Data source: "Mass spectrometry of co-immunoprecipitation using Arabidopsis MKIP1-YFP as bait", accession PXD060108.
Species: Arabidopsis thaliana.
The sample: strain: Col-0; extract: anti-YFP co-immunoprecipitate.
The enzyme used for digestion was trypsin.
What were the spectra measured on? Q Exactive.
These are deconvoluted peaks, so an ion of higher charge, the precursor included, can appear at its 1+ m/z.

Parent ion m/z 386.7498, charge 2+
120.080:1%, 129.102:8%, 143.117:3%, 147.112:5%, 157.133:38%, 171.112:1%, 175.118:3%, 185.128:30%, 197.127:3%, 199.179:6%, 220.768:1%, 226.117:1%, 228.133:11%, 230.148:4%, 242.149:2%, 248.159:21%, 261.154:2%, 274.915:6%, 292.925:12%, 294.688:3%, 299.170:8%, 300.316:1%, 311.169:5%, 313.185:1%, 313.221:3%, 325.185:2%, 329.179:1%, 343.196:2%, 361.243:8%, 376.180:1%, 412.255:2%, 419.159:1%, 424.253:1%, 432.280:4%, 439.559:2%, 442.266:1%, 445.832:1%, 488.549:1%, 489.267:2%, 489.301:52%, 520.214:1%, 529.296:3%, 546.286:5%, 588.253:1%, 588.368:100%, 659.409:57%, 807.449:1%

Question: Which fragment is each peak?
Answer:
- y6, 588.368
- y7, 659.409
- y5, 489.301
- a2, 157.133
- b2, 185.128
- y2, 248.159
- int(AVG), 228.133
- y3, 361.243
- y1-H2O, 129.102
- int(AVGA), 299.170
- y1, 147.112
- y2-H2O, 230.148
- y4, 432.280
- int(AV-CO), 143.117
- y6²⁺, 294.688
- int(GAIT), 343.196
- int(GAI), 242.149
- b5, 412.255
- int(AV), 171.112

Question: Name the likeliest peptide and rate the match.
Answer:
- LAVGAITK, near certain, 99%

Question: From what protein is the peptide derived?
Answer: Galactolipid galactosyltransferase SFR2, chloroplastic (SFR2, Q93Y07), residues 108 to 115 (other genes whose proteins hold it: 1).

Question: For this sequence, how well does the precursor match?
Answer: That is an error of -0.5 ppm, since the calculated m/z is 386.7500.

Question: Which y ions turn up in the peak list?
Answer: y1, y2, y3, y4, y5, y6 and y7.

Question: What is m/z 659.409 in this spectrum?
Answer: The peak at m/z 659.409 belongs to y7, i.e. the last 7 residues (AVGAITK), charge 1+.